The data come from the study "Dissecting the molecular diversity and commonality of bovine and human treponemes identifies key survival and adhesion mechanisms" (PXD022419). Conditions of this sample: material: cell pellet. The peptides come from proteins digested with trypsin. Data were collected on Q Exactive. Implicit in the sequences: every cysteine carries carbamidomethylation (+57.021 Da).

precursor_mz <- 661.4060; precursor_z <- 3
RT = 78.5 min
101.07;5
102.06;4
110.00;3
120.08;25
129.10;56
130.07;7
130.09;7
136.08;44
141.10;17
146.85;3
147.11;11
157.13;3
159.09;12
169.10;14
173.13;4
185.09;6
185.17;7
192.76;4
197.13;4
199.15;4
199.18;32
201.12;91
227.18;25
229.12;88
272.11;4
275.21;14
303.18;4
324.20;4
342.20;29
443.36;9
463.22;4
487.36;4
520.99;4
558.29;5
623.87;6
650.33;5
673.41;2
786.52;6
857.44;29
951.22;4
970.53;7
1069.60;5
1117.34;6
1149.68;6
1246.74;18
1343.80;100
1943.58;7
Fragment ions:
147.11  y1+
275.21  y2+
487.36  y4+
786.52  y7+
1149.68  y10+
1246.74  y11+
623.87  y11++
1343.80  y12+
229.12  b2+
342.20  b3+
129.10  y1-H2O+
130.09  y1-NH3+
324.20  b3-H2O+
201.12  a2+
141.10  internal-AP-CO
169.10  internal-AP
185.09  internal-PS
199.18  internal-LI-CO
227.18  internal-LI
463.22  internal-YLAD
558.29  internal-PPSLY
136.08  imm Y
First choice: DLIILAPPSLYLADIVKK, probability 0.99
Mods: none; Molecular formula: C95H160N20O25; Calculated monoisotopic mass: 1981.1864 Da; Cleavages seen: 9 of 17; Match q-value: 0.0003; Protein: Glycerol-3-phosphate dehydrogenase [NAD(P)+] (gpsA, A0A0B7GXJ9); Location: 73-90; Observed mass: 1981.196 Da